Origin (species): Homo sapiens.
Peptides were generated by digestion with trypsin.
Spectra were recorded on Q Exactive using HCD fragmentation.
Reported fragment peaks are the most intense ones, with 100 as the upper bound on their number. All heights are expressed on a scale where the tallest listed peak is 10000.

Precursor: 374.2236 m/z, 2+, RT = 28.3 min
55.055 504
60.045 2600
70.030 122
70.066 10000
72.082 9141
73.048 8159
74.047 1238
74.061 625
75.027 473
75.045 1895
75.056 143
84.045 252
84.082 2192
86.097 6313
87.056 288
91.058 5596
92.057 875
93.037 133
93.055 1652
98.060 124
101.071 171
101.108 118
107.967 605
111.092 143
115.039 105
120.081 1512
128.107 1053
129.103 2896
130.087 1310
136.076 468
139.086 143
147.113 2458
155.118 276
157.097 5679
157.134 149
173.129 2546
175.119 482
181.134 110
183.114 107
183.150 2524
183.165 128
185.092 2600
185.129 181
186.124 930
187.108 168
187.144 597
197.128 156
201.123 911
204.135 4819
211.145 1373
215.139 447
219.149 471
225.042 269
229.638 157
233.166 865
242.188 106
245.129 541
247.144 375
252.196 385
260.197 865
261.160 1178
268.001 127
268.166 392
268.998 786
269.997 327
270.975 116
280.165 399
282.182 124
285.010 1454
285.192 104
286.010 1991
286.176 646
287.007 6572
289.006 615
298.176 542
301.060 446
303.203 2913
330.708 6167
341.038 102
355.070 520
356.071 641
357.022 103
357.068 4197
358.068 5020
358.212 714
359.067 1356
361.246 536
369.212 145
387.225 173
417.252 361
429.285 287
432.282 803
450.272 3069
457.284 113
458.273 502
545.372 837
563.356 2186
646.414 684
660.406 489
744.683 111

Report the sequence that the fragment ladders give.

The precursor at m/z 374.2236, charge 2+, has a neutral mass of 746.433 Da.

y ladder from the C-terminus, baseline water + proton = 19.018:
y1 147.113: +128.095 = K
y2 204.135: +57.022 = G
y3 303.203: +99.068 = V
y4 450.272: +147.069 = F
y5 563.356: +113.084 = L/I
y6 660.406: +97.050 = P
From the last y ion to the intact peptide (MH+): 87.03 = S

The b series is read from the N-terminus and starts from a proton (1.007):
b2 185.092: +184.085 = tentatively P + S, order unknown
b3 298.176: +113.084 = L/I

The assignment is SPLFVGK, and calculation gives its mass as 746.433 Da. Telling L from I takes more than these masses.

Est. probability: 0.99
Assigned peaks:
- 60.045: a1
- 70.066: Imm-P
- 72.082: Imm-V
- 84.082: Imm-K-NH3
- 86.097: Imm-L/I
- 101.108: Imm-K
- 120.081: Imm-F
- 129.103: y1-H2O
- 130.087: y1-NH3
- 147.113: y1
- 157.097: a2
- 183.150: internal PL-CO
- 185.092: b2
- 186.124: y2-H2O
- 187.108: y2-NH3
- 204.135: y2
- 211.145: internal PL
- 219.149: internal FV-CO
- 233.166: internal LF-CO
- 247.144: internal FV
- 261.160: internal LF
- 280.165: b3-H2O
- 282.182: y5 2+
- 285.192: y3-H2O
- 286.176: y3-NH3
- 298.176: b3
- 303.203: y3
- 330.708: y6 2+
- 358.212: internal PLF
- 417.252: internal LFVG
- 450.272: y4
- 457.284: internal PLFV
- 563.356: y5
- 660.406: y6